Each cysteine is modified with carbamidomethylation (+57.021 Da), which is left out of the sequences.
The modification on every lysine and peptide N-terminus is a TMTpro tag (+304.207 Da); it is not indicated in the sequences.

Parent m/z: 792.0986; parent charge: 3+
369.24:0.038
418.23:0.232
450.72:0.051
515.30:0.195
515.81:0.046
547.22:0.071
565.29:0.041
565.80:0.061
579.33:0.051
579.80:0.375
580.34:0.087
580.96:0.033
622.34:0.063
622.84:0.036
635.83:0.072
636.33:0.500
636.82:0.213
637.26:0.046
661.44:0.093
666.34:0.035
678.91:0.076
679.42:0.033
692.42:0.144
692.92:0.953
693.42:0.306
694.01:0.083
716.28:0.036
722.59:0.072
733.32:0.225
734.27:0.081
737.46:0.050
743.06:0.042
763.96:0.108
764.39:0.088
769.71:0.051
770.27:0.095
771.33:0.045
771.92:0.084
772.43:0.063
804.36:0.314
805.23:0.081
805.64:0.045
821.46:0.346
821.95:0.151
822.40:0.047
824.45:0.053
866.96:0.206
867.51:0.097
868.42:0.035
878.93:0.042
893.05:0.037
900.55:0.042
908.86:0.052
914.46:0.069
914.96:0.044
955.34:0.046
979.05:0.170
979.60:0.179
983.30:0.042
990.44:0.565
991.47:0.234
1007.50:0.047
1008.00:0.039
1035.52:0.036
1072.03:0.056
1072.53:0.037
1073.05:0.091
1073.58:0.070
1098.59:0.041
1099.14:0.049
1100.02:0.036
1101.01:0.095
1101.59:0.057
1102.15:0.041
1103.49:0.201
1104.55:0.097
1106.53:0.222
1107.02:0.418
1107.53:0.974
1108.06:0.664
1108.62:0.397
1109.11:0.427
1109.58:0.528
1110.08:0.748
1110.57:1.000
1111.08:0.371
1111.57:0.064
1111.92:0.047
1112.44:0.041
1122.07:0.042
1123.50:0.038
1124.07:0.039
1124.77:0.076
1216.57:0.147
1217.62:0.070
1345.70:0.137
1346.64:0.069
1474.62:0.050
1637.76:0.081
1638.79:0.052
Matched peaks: b1++ = 369.24 | y3 = 418.23 | b3++ = 515.30 | y4 = 547.22 | b4++ = 579.80 | b5++ = 636.33 | b6++ = 692.92 | y5-NH3 = 716.28 | y5 = 733.32 | y5 13C = 734.27 | b1 = 737.46 | y6 = 804.36 | y6 13C = 805.23 | b8++ = 821.46 | b2 = 900.55 | b9++ = 914.46 | b10++ = 979.05 | y7 = 990.44 | y7 13C = 991.47 | b11++ = 1007.50 | b12++ = 1101.01 | y8 = 1103.49 | y8 13C = 1104.55 | y9 = 1216.57 | y9 13C = 1217.62 | y10 = 1345.70 | y10 13C = 1346.64 | y11 = 1474.62 | y12 = 1637.76 | y12 13C = 1638.79
Ranked matches:
#1 KYEELLWAWEGWR | 0.99
Modifications: only the fixed ones | Chemical formula: C102[13C]14H166N22[15N]4O27 | Precursor mass error: -1.1 ppm | Share of listed intensity explained: 36% | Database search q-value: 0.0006 | Neutral mass: 2373.274 Da | Order taken from the database: none

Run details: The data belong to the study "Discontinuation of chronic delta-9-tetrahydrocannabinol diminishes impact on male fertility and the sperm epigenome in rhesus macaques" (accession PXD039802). This one is from Macaca mulatta. Conditions of this sample: run type: fraction series; material: seminal fluid; mixed conditions: pre-THC, moderate THC, heavy THC and post-discontinuation samples plus pooled reference. The proteins were cleaved with trypsin. Spectra were acquired on Orbitrap Fusion. Fragment tolerance: 0.5 m/z.